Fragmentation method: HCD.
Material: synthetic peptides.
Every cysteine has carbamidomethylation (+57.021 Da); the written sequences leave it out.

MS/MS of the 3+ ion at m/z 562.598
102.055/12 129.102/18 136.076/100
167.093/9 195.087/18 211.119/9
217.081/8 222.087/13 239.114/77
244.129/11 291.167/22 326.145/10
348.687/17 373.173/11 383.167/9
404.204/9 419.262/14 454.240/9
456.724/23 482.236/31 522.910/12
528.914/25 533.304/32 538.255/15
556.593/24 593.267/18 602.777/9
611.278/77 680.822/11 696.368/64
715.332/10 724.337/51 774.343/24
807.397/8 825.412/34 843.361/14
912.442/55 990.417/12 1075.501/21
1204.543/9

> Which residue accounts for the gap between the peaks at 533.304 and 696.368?
Measured gap 163.064 versus residue mass 163.063: a match to tyrosine (Y).

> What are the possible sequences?
#1 THSGVEYSEYNKSGK (confidence 99%)

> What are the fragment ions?
* 102.055 = imm(E)
* 129.102 = y1-H2O
* 136.076 = imm(Y)
* 211.119 = a2
* 217.081 = int. SE
* 239.114 = b2
* 244.129 = int. SGV
* 291.167 = y3
* 326.145 = b3
* 348.687 = y6(2+)
* 373.173 = int. SGVE
* 383.167 = b4
* 404.204 = y7-H2O(2+)
* 419.262 = y4
* 454.240 = a5
* 456.724 = y8(2+)
* 482.236 = b5
* 528.914 = y14(3+)
* 533.304 = y5
* 538.255 = y9(2+)
* 556.593 = p-H2O(3+)
* 593.267 = b6-H2O
* 602.777 = y10(2+)
* 611.278 = b6
* 680.822 = y12(2+)
* 696.368 = y6
* 715.332 = y13-H2O(2+)
* 724.337 = y13(2+)
* 774.343 = b7
* 807.397 = y7-H2O
* 825.412 = y7
* 843.361 = b8-H2O
* 912.442 = y8
* 990.417 = b9
* 1075.501 = y9
* 1204.543 = y10